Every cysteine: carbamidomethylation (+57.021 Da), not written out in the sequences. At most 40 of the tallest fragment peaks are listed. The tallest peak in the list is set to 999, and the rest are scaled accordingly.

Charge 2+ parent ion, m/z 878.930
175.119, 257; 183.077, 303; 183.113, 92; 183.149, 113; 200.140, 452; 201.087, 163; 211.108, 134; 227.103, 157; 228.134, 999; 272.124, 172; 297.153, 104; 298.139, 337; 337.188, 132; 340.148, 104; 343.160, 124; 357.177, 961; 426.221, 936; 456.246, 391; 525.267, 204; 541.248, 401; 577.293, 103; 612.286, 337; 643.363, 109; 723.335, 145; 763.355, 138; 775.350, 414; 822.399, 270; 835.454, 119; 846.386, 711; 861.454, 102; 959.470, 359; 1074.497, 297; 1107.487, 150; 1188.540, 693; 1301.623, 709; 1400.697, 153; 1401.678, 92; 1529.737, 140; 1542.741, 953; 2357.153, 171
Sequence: NLEVLNDIAYAN[Deamidated]GGHR
Conf.: 0.90
Mods: deamidation on N12
Theoretical neutral mass: 1755.8540 Da
Share of listed intensity explained: 67%
Bond coverage: 12 of 15
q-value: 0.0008
Observed mass: 1755.845 Da
Order not shown by the fragments: N1-L2, G13-H15
Ion assignments:
175.119  y1 +R
426.221  y4 +GGH
541.248  y5 +N[Deamidated]
612.286  y6 +A
775.350  y7 +Y
846.386  y8 +A
959.470  y9 +I
1074.497  y10 +D
1188.540  y11 +N
1301.623  y12 +L
1400.697  y13 +V
1529.737  y14 +E
228.134  b2 +NL
357.177  b3 +E
456.246  b4 +V
211.108  b2-NH3
340.148  b3-NH3
200.140  a2
343.160  internal LND

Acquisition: Species sampled: Verticillium dahliae JR2. Conditions of this sample: strain: JR2; material: mycelium; medium: simulated xylem medium; time: 2 days; extract: GFP pull-down eluate. Peptides were generated by digestion with trypsin. MS/MS acquired on Q Exactive HF. Note that fragments of known charge are reported as if singly charged.